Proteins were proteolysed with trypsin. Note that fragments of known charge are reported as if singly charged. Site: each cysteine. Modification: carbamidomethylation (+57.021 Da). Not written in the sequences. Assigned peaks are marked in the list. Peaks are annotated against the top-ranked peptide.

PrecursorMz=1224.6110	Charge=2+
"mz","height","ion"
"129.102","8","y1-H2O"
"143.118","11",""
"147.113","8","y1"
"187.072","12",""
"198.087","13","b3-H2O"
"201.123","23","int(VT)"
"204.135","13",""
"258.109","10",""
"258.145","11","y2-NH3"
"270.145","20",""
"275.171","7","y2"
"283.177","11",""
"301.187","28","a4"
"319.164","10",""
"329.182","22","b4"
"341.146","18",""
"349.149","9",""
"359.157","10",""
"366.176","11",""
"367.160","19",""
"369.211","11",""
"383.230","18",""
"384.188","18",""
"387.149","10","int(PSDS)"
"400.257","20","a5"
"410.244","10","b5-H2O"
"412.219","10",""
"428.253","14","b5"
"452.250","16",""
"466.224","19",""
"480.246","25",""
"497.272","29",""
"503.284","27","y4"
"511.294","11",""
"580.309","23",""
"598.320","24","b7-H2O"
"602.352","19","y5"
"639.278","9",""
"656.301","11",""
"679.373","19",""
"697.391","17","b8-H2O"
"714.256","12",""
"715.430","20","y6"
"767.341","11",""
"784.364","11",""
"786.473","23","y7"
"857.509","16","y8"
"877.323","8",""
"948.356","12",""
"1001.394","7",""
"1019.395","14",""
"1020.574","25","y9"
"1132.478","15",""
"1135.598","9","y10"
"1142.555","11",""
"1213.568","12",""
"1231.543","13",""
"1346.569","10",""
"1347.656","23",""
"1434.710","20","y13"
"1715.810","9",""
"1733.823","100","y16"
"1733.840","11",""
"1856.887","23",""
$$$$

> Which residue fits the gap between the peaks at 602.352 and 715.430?
The gap equals 113.078 and corresponds to leucine or isoleucine (L/I), which has a residue mass of 113.084.

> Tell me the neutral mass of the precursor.
Neutral mass = 2 × (m/z − 1.00728) = 2447.207 Da.

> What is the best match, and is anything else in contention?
{"GTGIVTSVPSDSPDDYAALVDLQK": "99%"}